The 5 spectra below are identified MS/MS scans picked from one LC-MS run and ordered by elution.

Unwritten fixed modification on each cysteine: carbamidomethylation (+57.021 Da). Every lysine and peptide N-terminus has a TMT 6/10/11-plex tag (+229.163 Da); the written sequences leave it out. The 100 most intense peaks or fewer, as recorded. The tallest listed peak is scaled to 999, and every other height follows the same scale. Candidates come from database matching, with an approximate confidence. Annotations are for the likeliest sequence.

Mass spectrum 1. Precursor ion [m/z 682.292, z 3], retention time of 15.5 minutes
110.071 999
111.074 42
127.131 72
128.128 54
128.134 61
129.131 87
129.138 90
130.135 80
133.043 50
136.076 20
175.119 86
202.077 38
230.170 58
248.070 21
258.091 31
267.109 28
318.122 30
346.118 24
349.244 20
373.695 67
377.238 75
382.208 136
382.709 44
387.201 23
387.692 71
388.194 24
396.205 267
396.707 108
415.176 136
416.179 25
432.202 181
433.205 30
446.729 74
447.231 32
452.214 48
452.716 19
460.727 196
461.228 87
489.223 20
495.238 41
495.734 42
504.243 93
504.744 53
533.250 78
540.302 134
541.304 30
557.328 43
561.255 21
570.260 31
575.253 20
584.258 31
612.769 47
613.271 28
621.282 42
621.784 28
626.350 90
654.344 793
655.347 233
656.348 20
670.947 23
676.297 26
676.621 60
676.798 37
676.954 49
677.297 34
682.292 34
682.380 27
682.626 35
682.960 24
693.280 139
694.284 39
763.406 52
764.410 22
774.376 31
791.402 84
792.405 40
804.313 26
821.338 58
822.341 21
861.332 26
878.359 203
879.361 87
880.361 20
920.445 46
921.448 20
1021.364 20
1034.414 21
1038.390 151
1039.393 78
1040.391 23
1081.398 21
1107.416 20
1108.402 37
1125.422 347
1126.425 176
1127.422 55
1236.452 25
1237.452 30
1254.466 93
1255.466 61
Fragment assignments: 110.071 is immonium H | 111.074 is immonium H 13C | 127.131 is tag reporter | 128.128 is tag reporter | 128.134 is tag reporter | 129.131 is tag reporter | 129.138 is tag reporter | 130.135 is tag reporter | 133.043 is immonium C(cam) | 136.076 is immonium Y | 175.119 is y1+ | 230.170 is whole tag | 248.070 is int. SC | 258.091 is int. PC | 267.109 is int. HE | 318.122 is y2-NH3+ | 346.118 is int. CGQ | 349.244 is a1+ | 377.238 is b1+ | 387.201 is b4-H2O++ | 387.692 is b4-NH3++ | 388.194 is b4-NH3++ 13C | 396.205 is b4++ | 396.707 is b4++ 13C | 415.176 is y3-NH3+ | 416.179 is y3-NH3+ 13C | 432.202 is y3+ | 433.205 is y3+ 13C | 452.214 is b5-NH3++ | 452.716 is b5-NH3++ 13C | 460.727 is b5++ | 461.228 is b5++ 13C | 495.238 is b6-H2O++ | 495.734 is b6-NH3++ | 504.243 is b6++ | 504.744 is b6++ 13C | 533.250 is y4+ | 540.302 is b2+ | 541.304 is b2+ 13C | 575.253 is b7-H2O++ | 584.258 is b7++ | 612.769 is b8++ | 613.271 is b8++ 13C | 626.350 is a3+ | 654.344 is b3+ | 655.347 is b3+ 13C | 656.348 is b3+ 13C2 | 676.621 is prec-NH3+++ | 676.798 is b9++ | 676.954 is prec-NH3+++ 13C | 677.297 is b9++ 13C | 682.292 is prec+++ | 682.626 is prec+++ 13C | 682.960 is prec+++ 13C2 | 693.280 is y5+ | 694.284 is y5+ 13C | 763.406 is a4+ | 764.410 is a4+ 13C | 774.376 is b4-NH3+ | 791.402 is b4+ | 792.405 is b4+ 13C | 804.313 is y6-NH3+ | 821.338 is y6+ | 822.341 is y6+ 13C | 861.332 is y7-NH3+ | 878.359 is y7+ | 879.361 is y7+ 13C | 880.361 is y7+ 13C2 | 920.445 is b5+ | 921.448 is b5+ 13C | 1021.364 is y8-NH3+ | 1038.390 is y8+ | 1039.393 is y8+ 13C | 1040.391 is y8+ 13C2 | 1107.416 is y9-H2O+ | 1108.402 is y9-NH3+ | 1125.422 is y9+ | 1126.425 is y9+ 13C | 1127.422 is y9+ 13C2 | 1236.452 is y10-H2O+ | 1237.452 is y10-H2O+ 13C | 1254.466 is y10+ | 1255.466 is y10+ 13C
Leading candidate: FYNHESCGQCTPCR
Posterior probability: 99%
Also possible: none close
Modified residues: only the fixed ones | Elemental formula: C81[13C]4H126N25[15N]O27S3 | Cleavages seen: 12 of 13

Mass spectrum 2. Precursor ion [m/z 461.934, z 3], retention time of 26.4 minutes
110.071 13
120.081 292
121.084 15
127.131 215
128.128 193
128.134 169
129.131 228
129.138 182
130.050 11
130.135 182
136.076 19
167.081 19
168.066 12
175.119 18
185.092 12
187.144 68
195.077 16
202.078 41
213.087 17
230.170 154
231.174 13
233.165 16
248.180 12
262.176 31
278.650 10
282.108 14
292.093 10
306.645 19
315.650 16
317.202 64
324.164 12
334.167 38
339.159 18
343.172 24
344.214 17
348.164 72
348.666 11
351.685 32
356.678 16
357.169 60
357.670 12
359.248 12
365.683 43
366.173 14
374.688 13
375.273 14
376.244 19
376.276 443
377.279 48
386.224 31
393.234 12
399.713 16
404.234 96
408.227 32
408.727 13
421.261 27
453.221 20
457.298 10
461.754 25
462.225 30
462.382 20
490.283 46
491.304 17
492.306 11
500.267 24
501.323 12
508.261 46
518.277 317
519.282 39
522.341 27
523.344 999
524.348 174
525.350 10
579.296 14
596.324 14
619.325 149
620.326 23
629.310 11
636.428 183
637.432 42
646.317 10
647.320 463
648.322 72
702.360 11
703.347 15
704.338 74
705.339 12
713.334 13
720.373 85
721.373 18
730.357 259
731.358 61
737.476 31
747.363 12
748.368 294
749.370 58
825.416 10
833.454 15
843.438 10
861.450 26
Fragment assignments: 120.081 is immonium F | 121.084 is immonium F 13C | 127.131 is tag reporter | 128.128 is tag reporter | 128.134 is tag reporter | 129.131 is tag reporter | 129.138 is tag reporter | 130.135 is tag reporter | 230.170 is whole tag | 231.174 is whole tag 13C | 262.176 is y2++ | 317.202 is b1+ | 359.248 is y1-NH3+ | 376.244 is a2+ | 376.276 is y1+ | 377.279 is y1+ 13C | 386.224 is b2-H2O+ | 404.234 is b2+ | 490.283 is a3+ | 500.267 is b3-H2O+ | 518.277 is b3+ | 519.282 is b3+ 13C | 523.344 is y2+ | 524.348 is y2+ 13C | 525.350 is y2+ 13C2 | 619.325 is a4+ | 620.326 is a4+ 13C | 629.310 is b4-H2O+ | 636.428 is y3+ | 637.432 is y3+ 13C | 647.320 is b4+ | 648.322 is b4+ 13C | 720.373 is a5+ | 721.373 is a5+ 13C | 730.357 is b5-H2O+ | 731.358 is b5-H2O+ 13C | 737.476 is y4+ | 748.368 is b5+ | 749.370 is b5+ 13C | 833.454 is a6+ | 843.438 is b6-H2O+ | 861.450 is b6+
Leading candidate: SSNETIFK
Posterior probability: 99%
Also possible: none close
Modified residues: only the fixed ones | Elemental formula: C56[13C]8H104N12[15N]2O19 | Cleavages seen: 7 of 7

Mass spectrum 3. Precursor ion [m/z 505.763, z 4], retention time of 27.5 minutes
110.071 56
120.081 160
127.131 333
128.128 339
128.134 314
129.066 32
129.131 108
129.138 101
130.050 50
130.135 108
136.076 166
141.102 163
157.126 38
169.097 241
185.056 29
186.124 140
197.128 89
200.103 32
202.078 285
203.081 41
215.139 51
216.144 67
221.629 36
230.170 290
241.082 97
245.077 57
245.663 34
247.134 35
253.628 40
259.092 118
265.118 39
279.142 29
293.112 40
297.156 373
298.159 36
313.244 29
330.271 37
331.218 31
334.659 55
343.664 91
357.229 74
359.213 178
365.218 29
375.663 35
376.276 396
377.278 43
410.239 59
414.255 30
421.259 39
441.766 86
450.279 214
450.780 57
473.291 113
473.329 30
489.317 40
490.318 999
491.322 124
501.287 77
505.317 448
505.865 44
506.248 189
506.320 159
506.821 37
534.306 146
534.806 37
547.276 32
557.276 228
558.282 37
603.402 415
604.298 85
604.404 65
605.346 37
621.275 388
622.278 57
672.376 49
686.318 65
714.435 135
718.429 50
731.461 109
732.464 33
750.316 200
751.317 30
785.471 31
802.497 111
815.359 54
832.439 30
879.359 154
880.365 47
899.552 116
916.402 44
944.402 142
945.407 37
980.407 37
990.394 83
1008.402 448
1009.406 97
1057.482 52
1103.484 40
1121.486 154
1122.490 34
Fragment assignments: 127.131 is tag reporter | 128.128 is tag reporter | 128.134 is tag reporter | 129.131 is tag reporter | 129.138 is tag reporter | 130.135 is tag reporter | 141.102 is int. PA-CO | 169.097 is int. PA | 200.103 is int. AQ | 230.170 is whole tag | 241.082 is int. EE-H2O | 245.077 is int. DE | 245.663 is y2++ | 259.092 is int. EE | 297.156 is int. PAQ | 298.159 is int. PAQ 13C | 331.218 is a1+ | 359.213 is b1+ | 376.276 is y1+ | 377.278 is y1+ 13C | 410.239 is int. IPAQ | 441.766 is y6-NH3++ | 450.279 is y6++ | 450.780 is y6++ 13C | 473.291 is y2-NH3+ | 490.318 is y2+ | 491.322 is y2+ 13C | 557.276 is b3-CH4SO+ | 558.282 is b3-CH4SO+ 13C | 603.402 is y3+ | 604.404 is y3+ 13C | 621.275 is b3+ | 622.278 is b3+ 13C | 686.318 is b4-CH4SO+ | 714.435 is y4-NH3+ | 731.461 is y4+ | 732.464 is y4+ 13C | 750.316 is b4+ | 751.317 is b4+ 13C | 785.471 is y5-NH3+ | 802.497 is y5+ | 815.359 is b5-CH4SO+ | 879.359 is b5+ | 880.365 is b5+ 13C | 899.552 is y6+ | 944.402 is b6-CH4SO+ | 945.407 is b6-CH4SO+ 13C | 980.407 is a6+ | 990.394 is b6-H2O+ | 1008.402 is b6+ | 1009.406 is b6+ 13C | 1057.482 is b7-CH4SO+ | 1103.484 is b7-H2O+ | 1121.486 is b7+ | 1122.490 is b7+ 13C
Leading candidate: EM[Oxidation]DEEEIPAQINK
Posterior probability: 99%
Also possible: none close
Modified residues: oxidation on M2 | Elemental formula: C80[13C]8H144N18[15N]2O31S | Cleavages seen: 11 of 12

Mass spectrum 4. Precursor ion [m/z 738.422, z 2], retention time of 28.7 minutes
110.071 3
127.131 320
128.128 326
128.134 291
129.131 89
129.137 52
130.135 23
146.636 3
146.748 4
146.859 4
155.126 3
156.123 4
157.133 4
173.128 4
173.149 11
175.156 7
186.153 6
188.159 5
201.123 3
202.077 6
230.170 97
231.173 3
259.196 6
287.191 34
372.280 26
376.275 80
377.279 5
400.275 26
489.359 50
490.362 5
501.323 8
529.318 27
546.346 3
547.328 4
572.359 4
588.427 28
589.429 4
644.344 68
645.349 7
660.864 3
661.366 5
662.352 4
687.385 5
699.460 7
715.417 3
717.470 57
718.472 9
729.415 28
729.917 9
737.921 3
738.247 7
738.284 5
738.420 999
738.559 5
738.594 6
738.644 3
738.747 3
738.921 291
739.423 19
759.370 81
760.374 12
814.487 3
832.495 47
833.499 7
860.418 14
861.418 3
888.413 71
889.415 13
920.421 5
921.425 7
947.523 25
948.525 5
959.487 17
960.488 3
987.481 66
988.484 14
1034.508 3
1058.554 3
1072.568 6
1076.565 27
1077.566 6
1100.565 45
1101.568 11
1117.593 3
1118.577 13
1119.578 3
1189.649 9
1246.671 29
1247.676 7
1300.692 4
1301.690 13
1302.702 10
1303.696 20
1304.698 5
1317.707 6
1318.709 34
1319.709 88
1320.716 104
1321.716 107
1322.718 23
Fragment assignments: 127.131 is tag reporter | 128.128 is tag reporter | 128.134 is tag reporter | 129.131 is tag reporter | 129.137 is tag reporter | 130.135 is tag reporter | 230.170 is whole tag | 231.173 is whole tag 13C | 259.196 is a1+ | 287.191 is b1+ | 372.280 is a2+ | 376.275 is y1+ | 377.279 is y1+ 13C | 400.275 is b2+ | 489.359 is y2+ | 490.362 is y2+ 13C | 501.323 is a3+ | 529.318 is b3+ | 588.427 is y3+ | 589.429 is y3+ 13C | 644.344 is b4+ | 645.349 is b4+ 13C | 699.460 is y4-H2O+ | 717.470 is y4+ | 718.472 is y4+ 13C | 729.415 is prec-H2O++ | 729.917 is prec-H2O++ 13C | 738.420 is prec++ | 759.370 is b5+ | 760.374 is b5+ 13C | 814.487 is y5-H2O+ | 832.495 is y5+ | 833.499 is y5+ 13C | 860.418 is a6+ | 861.418 is a6+ 13C | 888.413 is b6+ | 889.415 is b6+ 13C | 947.523 is y6+ | 948.525 is y6+ 13C | 959.487 is a7+ | 960.488 is a7+ 13C | 987.481 is b7+ | 988.484 is b7+ 13C | 1058.554 is y7-H2O+ | 1072.568 is a8+ | 1076.565 is y7+ | 1077.566 is y7+ 13C | 1100.565 is b8+ | 1101.568 is b8+ 13C | 1189.649 is y8+
Leading candidate: GIEDDEVLK
Posterior probability: 99%
Also possible: none close
Modified residues: only the fixed ones | Elemental formula: C59[13C]8H112N12[15N]2O22 | Cleavages seen: 8 of 8

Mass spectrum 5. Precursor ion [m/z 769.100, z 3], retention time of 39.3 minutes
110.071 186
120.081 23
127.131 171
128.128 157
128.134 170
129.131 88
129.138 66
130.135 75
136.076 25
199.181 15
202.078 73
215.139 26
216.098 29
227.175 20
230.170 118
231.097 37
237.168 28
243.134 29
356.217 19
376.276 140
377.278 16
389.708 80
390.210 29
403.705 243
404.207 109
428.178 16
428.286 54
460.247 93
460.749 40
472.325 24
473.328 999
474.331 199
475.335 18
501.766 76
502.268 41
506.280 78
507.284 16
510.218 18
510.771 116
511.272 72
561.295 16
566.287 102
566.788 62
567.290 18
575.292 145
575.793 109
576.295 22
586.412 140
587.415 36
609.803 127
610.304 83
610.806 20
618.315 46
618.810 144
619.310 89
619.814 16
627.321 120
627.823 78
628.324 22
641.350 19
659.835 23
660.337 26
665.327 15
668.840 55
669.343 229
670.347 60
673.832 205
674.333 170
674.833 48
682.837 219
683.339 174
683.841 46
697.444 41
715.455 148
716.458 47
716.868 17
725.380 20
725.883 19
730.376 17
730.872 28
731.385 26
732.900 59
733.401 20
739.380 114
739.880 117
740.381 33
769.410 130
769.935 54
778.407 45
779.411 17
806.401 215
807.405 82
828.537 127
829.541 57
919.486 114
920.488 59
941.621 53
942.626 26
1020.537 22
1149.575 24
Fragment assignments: 110.071 is immonium H | 120.081 is immonium F | 127.131 is tag reporter | 128.128 is tag reporter | 128.134 is tag reporter | 129.131 is tag reporter | 129.138 is tag reporter | 130.135 is tag reporter | 136.076 is immonium Y | 199.181 is int. LL-CO | 215.139 is int. IT | 216.098 is int. SQ | 227.175 is int. LL | 230.170 is whole tag | 231.097 is int. TE | 237.168 is y2++ | 243.134 is int. LE | 356.217 is int. LLE | 376.276 is y1+ | 377.278 is y1+ 13C | 403.705 is b4++ | 404.207 is b4++ 13C | 460.247 is b5++ | 460.749 is b5++ 13C | 473.328 is y2+ | 474.331 is y2+ 13C | 475.335 is y2+ 13C2 | 501.766 is b6-H2O++ | 502.268 is b6-H2O++ 13C | 506.280 is b2+ | 507.284 is b2+ 13C | 510.771 is b6++ | 511.272 is b6++ 13C | 566.287 is b7-H2O++ | 566.788 is b7-H2O++ 13C | 567.290 is b7-H2O++ 13C2 | 575.292 is b7++ | 575.793 is b7++ 13C | 576.295 is b7++ 13C2 | 586.412 is y3+ | 587.415 is y3+ 13C | 609.803 is b8-H2O++ | 610.304 is b8-H2O++ 13C | 610.806 is b8-H2O++ 13C2 | 618.810 is b8++ | 619.310 is b8++ 13C | 619.814 is b8++ 13C2 | 641.350 is a3+ | 669.343 is b3+ | 670.347 is b3+ 13C | 673.832 is b9-H2O++ | 674.333 is b9-H2O++ 13C | 674.833 is b9-H2O++ 13C2 | 682.837 is b9++ | 683.339 is b9++ 13C | 683.841 is b9++ 13C2 | 697.444 is y4-H2O+ | 715.455 is y4+ | 716.458 is y4+ 13C | 730.376 is b10-H2O++ | 730.872 is b10-NH3++ | 739.380 is b10++ | 739.880 is b10++ 13C | 740.381 is b10++ 13C2 | 778.407 is a4+ | 779.411 is a4+ 13C | 806.401 is b4+ | 807.405 is b4+ 13C | 828.537 is y5+ | 829.541 is y5+ 13C | 919.486 is b5+ | 920.488 is b5+ 13C | 941.621 is y6+ | 942.626 is y6+ 13C | 1020.537 is b6+ | 1149.575 is b7+
Leading candidate: FEYHITESQLLEIPK
Posterior probability: 99%
Also possible: none close
Modified residues: only the fixed ones | Elemental formula: C102[13C]8H171N21[15N]2O30 | Cleavages seen: 13 of 14

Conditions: Sampled organism(s): Chryseobacterium sp. P567. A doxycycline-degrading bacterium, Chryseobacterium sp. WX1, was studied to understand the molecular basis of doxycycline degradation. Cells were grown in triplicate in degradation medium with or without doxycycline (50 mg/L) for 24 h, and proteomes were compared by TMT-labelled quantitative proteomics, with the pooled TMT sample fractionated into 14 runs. Recorded for this sample: strain: WX1; material: cells; time: 24 h; medium: doxycycline degradation medium. Peptides were generated by digestion with trypsin. The spectra come from Orbitrap Exploris 480, and fragmentation was by HCD.